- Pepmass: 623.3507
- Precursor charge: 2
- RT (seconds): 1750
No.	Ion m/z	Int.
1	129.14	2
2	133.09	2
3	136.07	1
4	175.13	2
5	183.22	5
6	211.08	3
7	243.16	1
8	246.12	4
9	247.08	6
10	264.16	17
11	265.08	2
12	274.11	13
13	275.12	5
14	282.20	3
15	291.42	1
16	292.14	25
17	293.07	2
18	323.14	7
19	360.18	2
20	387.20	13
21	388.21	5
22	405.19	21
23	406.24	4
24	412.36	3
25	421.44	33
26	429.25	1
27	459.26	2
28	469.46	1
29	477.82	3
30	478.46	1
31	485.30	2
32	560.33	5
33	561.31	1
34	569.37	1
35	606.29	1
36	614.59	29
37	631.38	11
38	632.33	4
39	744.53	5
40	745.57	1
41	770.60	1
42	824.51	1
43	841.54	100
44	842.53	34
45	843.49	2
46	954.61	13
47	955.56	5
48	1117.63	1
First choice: QYIPLATNAVR - 99%
PTMs: none | Monoisotopic mass: 1244.6877 Da | Intensity explained: 84% | Bonds covered: 7 of 10 | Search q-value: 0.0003 | Organism: Ruminiclostridium cellulolyticum | Residues the ladder does not order: Q1-Y2, N8-V10
Labelled peaks:
136.07: imm(Y)
175.13: y1
264.16: a2
274.11: b2-H2O
292.14: b2
387.20: b3-H2O
405.19: b3
406.24: b3 iso1
412.36: y8-H2O++
421.44: y8++
459.26: y4
477.82: y9++
485.30: b4-NH3
560.33: y5
561.31: y5 iso1
614.59: precursor-H2O++
631.38: y6
632.33: y6 iso1
744.53: y7
745.57: y7 iso1
841.54: y8
842.53: y8 iso1
954.61: y9

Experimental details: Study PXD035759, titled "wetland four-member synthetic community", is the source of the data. The protein sample was treated with trypsin for digestion. Note that the data were acquired on LTQ Orbitrap Elite with HCD fragmentation. Fragment m/z values are accurate only to about 0.5.